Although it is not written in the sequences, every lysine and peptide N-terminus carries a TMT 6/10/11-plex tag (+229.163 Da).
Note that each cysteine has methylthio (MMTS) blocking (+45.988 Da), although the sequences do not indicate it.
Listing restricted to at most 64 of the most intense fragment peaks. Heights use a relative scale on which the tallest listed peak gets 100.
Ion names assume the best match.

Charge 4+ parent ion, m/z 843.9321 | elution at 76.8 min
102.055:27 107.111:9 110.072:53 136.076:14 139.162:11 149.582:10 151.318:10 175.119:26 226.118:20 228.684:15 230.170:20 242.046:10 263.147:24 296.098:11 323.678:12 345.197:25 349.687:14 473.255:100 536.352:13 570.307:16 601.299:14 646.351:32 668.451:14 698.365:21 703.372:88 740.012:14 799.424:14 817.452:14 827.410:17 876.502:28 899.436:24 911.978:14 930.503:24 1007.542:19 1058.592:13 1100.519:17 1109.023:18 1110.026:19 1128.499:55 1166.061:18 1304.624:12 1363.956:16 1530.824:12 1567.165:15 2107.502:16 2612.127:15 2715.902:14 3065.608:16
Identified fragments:
y1 +R: 175.119
y6: 646.351
y6 2+: 323.678
y7 +G: 703.372
y9 +NL: 930.503
b1 +D: 345.197
b2 +Q: 473.255
b3 +P: 570.307
b4 +Q: 698.365
b5 +E: 827.410
b8 +EGD: 1128.499
b18 2+: 1109.023
y8-NH3: 799.424
y14-NH3: 1530.824
b18-NH3 2+: 1100.519
int QP: 226.118
immonium E: 102.055
immonium H: 110.072
immonium Y: 136.076
intact tag: 230.170
Proposed peptides: {"DQPQEEGDVGPAVHHVYELINLGPSSISR": 0.90}
PTMs: only the fixed ones
Chemical formula: C144[13C]4H231N40[15N]O49
Explained intensity: 59%
Cleavages seen: 11 of 28
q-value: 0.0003
Protein: Integrin subunit alpha 5 (ITGA5, G1T5A2)
Position in protein: 869-897
Taxon: Oryctolagus cuniculus
Order not fixed by the main ion series: E6-D8, V9-E18, N21-L22, P24-S28

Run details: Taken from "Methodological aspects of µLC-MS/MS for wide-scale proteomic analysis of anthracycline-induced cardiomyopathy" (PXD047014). The sample was sourced from Oryctolagus cuniculus. Sample conditions: strain: New Zealand White; material: left ventricular myocardium; tmt channels: daunorubicin-treated and saline control, 3 animals each. Proteolysis: trypsin. Instrument used: Q Exactive. Fragmentation used: HCD.